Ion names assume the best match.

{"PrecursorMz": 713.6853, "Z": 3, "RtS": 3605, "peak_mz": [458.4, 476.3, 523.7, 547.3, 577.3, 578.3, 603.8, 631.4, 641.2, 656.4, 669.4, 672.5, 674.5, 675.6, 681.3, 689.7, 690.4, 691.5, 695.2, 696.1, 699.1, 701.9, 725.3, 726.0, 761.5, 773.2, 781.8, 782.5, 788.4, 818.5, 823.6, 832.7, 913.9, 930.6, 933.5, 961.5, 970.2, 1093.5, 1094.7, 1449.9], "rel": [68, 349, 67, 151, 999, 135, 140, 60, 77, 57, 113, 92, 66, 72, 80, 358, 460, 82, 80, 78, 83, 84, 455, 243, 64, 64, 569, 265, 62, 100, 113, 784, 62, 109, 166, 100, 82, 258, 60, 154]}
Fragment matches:
476.3: y4
577.3: y5
690.4: y6
761.5: y7
818.5: y8
933.5: y9
523.7: y10++
669.4: y12++
913.9: y16++
970.2: y17++
674.5: b6
930.6: b8
1093.5: b9
547.3: b9++
603.8: b10++
689.7: b12++
1449.9: b13
725.3: b13++
781.8: b14++
832.7: b15++
672.5: y6-H2O
788.4: y14-H2O++
656.4: b6-H2O
773.2: b14-H2O++
823.6: b15-H2O++
578.3: y5 isotope
691.5: y6 isotope
1094.7: b9 isotope
Call: TVLTMQQQYLDGAITN[+0.9840]GER (very likely, 95%)
Modifications: deamidation on N16; Molecular formula: C90H147N25O33S; Precursor error: +1.3 ppm; Intensity explained: 83%; Bond coverage: 12 of 18; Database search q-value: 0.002; Precursor neutral mass: 2138.034 Da; Stretches of unproven order: T1-V2, T4-Q6, N16-R19

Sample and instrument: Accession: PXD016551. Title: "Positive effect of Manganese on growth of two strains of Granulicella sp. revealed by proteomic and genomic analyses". The sample originates from Granulicella sp. The study tests how manganese, the trace element that best enhanced growth, changes the cytosolic proteome of two Acidobacteria strains (Granulicella sp. 5B5 and WH15) isolated from decaying wood. Cultures grown in PSYL5 medium with MnCl2 or without trace elements were harvested at day 4 in triplicate, and protein lanes were cut into gel slices for LC-MS/MS. The sample: strain: WH15; genome: CP042596; material: cells (cytosolic protein extract); time: day 4 of growth; medium: PSYL5 medium. Proteins were subjected to digestion with trypsin. Fragmentation was carried out by CID, with LTQ Orbitrap Velos as the instrument. Fragments were measured at unit resolution, so match them within 0.5 m/z.